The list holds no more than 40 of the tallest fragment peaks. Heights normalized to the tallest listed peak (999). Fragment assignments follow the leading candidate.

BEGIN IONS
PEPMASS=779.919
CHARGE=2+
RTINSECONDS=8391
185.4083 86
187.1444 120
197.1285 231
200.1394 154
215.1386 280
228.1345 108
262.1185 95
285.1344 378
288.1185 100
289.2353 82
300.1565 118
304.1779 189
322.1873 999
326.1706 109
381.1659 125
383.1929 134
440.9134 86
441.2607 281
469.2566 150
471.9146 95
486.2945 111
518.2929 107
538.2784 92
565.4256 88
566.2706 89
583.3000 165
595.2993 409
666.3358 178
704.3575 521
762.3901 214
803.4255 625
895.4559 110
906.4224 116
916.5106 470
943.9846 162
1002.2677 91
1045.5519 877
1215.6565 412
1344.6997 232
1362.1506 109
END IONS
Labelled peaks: y4 = 518.2929, y6 = 704.3575, y7 = 803.4255, y8 = 916.5106, y9 = 1045.5519, y11 = 1215.6565, y12 = 1344.6997, b2 = 215.1386, b2-18 = 197.1285, b3-18 = 326.1706, b4-18 = 383.1929, a2 = 187.1444, int. TEG = 288.1185, int. EGI = 300.1565
Possible identities: {"LTEGIEIVGELTER": "secure"}
PTMs: none
Chemical formula: C67H115N17O25
Calculated monoisotopic mass: 1557.8250 Da
Intensity explained: 48%
Bond coverage: 7 of 13
From protein: Aspartokinase (lysC, Q8KG73)
Protein positions: 104-117
Protein's organism: Chlorobaculum tepidum

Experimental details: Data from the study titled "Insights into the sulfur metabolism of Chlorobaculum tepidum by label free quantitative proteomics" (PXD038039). Organism: Chlorobaculum tepidum TLS. Protein digestion was performed with trypsin. Peptide fragmentation: HCD.